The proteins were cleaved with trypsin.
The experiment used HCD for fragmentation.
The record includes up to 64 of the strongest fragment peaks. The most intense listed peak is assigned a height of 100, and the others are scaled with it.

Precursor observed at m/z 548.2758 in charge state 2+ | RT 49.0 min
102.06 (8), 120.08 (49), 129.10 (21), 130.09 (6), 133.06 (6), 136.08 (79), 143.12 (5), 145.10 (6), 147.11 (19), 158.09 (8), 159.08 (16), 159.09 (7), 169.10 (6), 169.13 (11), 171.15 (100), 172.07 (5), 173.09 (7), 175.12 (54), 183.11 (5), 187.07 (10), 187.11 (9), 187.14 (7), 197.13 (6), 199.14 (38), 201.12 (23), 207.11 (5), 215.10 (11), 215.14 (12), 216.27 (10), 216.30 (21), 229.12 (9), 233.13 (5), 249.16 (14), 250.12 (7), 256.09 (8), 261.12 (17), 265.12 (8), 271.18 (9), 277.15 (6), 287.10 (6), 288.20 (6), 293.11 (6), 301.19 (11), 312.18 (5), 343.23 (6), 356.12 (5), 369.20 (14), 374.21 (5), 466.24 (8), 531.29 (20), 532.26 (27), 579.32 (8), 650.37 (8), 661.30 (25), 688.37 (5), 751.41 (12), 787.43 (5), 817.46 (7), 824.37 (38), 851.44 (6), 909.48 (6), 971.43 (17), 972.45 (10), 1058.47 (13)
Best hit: DASATAIYGAR [99%]
Formula: C46H74N14O17
Mass error: +1.3 ppm
Observed mass: 1094.537 Da
Peak assignments: immonium Y (136.08) | y1-17 (158.09) | a2 (159.08) | y1 (175.12) | b2 (187.07) | b3-18 (256.09) | y4 (466.24) | y5 (579.32) | y6 (650.37) | y7 (751.41) | y9 (909.48)